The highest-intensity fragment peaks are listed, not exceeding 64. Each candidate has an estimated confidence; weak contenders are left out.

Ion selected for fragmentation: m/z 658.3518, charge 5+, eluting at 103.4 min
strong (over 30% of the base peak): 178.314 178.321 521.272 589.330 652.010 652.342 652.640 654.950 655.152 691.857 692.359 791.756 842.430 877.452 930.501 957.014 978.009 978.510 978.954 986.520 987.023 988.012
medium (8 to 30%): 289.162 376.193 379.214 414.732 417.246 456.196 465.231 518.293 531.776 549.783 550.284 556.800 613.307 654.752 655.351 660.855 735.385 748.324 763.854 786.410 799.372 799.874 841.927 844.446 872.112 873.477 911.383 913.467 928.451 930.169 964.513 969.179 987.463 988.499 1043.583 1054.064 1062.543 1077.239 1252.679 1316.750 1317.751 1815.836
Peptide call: RDGITTLASGLQFEVLTAGTGAKPTREDQVR (fairly high)
Mods: none
Chemical formula: C140H235N43O48
Theoretical neutral mass: 3286.7270 Da
Precursor mass error: -1.3 ppm
Share of listed intensity explained: 19%
Backbone bonds with an ion: 8 of 30
Fragment matches: 289.162 c2, 379.214 b7++, 414.732 b8++, 556.800 z9++, 654.752 precursor-H2O^5, 654.950 precursor-NH3^5, 655.152 precursor-NH3^5 M+1, 655.351 precursor-NH3^5 M+2, 735.385 z14++, 791.756 y22+++, 844.446 y24+++, 930.169 c27+++, 957.014 b19-H2O++, 964.513 y18++
Probably co-isolated: QNFPDVQVIGGNIATGAAAK (3+, m/z 657.68): 417.246 y5, 518.293 y6, 589.330 y7, 873.477 y10, 928.451 b8, 930.501 y11, 1043.583 y12

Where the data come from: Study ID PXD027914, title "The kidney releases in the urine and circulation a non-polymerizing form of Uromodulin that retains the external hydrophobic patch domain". Experimental condition: organism: Homo sapiens; method: Orbitrap Fusion Lumos, trypsin digest, EThcD. Digested with trypsin. Fragmentation was done with EThcD.